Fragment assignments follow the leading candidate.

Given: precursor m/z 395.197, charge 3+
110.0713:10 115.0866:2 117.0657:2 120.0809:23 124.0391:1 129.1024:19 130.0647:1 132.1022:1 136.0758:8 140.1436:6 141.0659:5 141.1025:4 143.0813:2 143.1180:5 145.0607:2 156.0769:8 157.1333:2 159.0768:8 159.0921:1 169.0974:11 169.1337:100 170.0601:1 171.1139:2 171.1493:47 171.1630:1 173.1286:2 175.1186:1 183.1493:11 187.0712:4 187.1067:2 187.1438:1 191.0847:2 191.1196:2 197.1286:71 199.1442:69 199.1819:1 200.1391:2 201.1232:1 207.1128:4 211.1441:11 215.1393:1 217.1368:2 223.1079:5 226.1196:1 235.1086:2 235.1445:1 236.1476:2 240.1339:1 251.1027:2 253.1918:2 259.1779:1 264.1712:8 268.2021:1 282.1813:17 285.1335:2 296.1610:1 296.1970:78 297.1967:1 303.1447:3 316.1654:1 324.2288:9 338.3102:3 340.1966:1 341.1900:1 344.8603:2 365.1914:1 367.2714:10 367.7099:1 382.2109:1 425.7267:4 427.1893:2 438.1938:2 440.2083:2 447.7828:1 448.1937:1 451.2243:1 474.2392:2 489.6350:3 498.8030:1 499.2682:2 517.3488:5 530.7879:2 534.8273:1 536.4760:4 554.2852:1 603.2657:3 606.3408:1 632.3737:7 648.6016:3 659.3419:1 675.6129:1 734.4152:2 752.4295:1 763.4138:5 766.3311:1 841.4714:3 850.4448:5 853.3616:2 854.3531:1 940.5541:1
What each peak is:
mz,ion
517.35,y4
259.18,y4(2+)
632.37,y5
763.41,y6
382.21,y6(2+)
850.44,y7
425.73,y7(2+)
499.27,y8(2+)
187.07,b2
129.10,y1-H2O
159.08,a2
120.08,imm. F
Rank 1: GEFSMDLRTK, fairly high
Monoisotopic mass: 1182.5703 Da
Matched intensity: 12%
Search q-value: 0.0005
Order taken from the database: G1-E2, L7-K10

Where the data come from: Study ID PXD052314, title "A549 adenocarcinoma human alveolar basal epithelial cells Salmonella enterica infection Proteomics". The study covers Escherichia coli and Homo sapiens. Which protease was used? None; the peptides were measured undigested. Spectra from Orbitrap Exploris 480, fragmentation method HCD.